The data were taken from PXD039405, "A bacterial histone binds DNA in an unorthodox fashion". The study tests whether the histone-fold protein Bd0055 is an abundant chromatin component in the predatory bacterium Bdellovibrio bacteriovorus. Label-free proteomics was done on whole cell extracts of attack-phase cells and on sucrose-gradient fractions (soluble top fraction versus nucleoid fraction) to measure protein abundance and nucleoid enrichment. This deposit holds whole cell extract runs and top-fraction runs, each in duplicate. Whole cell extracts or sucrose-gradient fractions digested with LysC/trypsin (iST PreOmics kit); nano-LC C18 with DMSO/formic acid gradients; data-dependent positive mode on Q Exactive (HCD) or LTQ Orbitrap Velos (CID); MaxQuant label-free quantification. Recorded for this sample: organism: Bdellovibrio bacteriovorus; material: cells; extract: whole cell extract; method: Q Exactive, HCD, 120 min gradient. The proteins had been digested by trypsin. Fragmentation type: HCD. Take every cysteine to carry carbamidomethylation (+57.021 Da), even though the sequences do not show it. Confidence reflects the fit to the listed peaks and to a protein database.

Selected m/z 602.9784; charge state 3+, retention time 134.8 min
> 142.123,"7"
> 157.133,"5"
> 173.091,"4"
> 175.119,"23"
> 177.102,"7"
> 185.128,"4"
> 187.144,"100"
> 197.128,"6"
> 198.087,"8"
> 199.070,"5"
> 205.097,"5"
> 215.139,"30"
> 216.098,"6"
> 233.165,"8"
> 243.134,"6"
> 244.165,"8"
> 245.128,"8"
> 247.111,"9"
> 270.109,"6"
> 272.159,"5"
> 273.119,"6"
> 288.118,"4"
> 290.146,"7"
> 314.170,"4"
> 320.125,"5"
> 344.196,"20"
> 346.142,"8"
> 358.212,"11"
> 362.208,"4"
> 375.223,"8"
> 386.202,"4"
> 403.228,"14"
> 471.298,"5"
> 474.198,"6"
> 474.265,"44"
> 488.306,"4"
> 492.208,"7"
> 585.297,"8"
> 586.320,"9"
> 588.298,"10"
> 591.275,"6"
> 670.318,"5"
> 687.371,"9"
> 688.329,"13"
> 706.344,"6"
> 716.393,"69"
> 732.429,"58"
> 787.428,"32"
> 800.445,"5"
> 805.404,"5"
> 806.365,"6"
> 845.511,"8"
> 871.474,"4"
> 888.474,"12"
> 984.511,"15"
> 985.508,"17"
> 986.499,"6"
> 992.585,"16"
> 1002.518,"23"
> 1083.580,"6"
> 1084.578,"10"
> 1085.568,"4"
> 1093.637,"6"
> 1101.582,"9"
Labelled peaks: 157.133 (internal AL-28), 173.091 (internal TA), 175.119 (y1), 177.102 (internal GF-28), 185.128 (internal AL), 187.144 (a2), 197.128 (b2-18), 198.087 (internal NT-18), 205.097 (internal GF), 215.139 (b2), 216.098 (internal NT), 243.134 (internal LE), 244.165 (a3), 270.109 (internal DTA-18), 272.159 (b3), 273.119 (y2-17), 288.118 (internal DTA), 290.146 (y2), 314.170 (internal ALE), 320.125 (internal GFD), 386.202 (y3-17), 403.228 (y3), 474.265 (y4), 585.297 (y5-18), 688.329 (b7-18), 706.344 (b7), 716.393 (y6), 787.428 (y7), 805.404 (b8), 888.474 (y8), 984.511 (y9-18), 985.508 (y9-18 isotope), 1002.518 (y9), 1083.580 (y10-18), 1101.582 (y10)
Best match: TIGFDTAVNTALEAIDR [99%]
Modified residues: none | Formula: C78H127N21O28 | Error: -1.4 ppm | Matched intensity: 66% | Bond coverage: 11 of 16 | From protein: ATP-dependent 6-phosphofructokinase (pfkA, A0A1Z3N4X1) | Taxon: Bdellovibrio bacteriovorus | Stretches of unproven order: T1-I2, F4-A7, L12-E13